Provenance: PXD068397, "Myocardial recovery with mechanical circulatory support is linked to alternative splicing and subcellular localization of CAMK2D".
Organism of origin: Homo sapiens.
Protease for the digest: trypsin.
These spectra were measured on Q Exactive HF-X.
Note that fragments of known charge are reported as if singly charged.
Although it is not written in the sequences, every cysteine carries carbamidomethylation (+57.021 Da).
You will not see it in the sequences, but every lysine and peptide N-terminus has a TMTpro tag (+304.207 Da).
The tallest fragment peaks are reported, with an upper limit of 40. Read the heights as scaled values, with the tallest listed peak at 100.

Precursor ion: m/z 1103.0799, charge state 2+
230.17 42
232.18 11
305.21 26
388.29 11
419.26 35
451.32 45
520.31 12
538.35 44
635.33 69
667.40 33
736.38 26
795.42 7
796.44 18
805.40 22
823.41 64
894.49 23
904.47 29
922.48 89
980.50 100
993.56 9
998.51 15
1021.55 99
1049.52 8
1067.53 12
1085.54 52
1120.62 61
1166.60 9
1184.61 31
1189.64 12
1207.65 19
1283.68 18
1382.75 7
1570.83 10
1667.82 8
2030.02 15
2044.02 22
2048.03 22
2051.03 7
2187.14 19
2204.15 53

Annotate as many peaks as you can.
y1 451.32 | y2 538.35 | y3 667.40 | y4 796.44 | y5 998.51 | y6 1085.54 | y7 1184.61 | y8 1283.68 | y9 1382.75 | y11 1570.83 | b1 419.26 | b2 520.31 | b3 635.33 | b4 736.38 | b5 823.41 | b6 922.48 | b7 1021.55 | b8 1120.62 | b9 1207.65 | b12 1667.82 | y5-H2O 980.50 | y6-H2O 1067.53 | y7-H2O 1166.60 | b5-H2O 805.40 | b6-H2O 904.47 | b9-H2O 1189.64 | a5 795.42 | a6 894.49 | a7 993.56 | whole tag 305.21

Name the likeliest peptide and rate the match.
NTDTSVVVSW(+15.99)EESK, 90%

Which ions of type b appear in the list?
b1, b2, b3, b4, b5, b6, b7, b8, b9 and b12.

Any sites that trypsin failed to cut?
Missed sites: 0.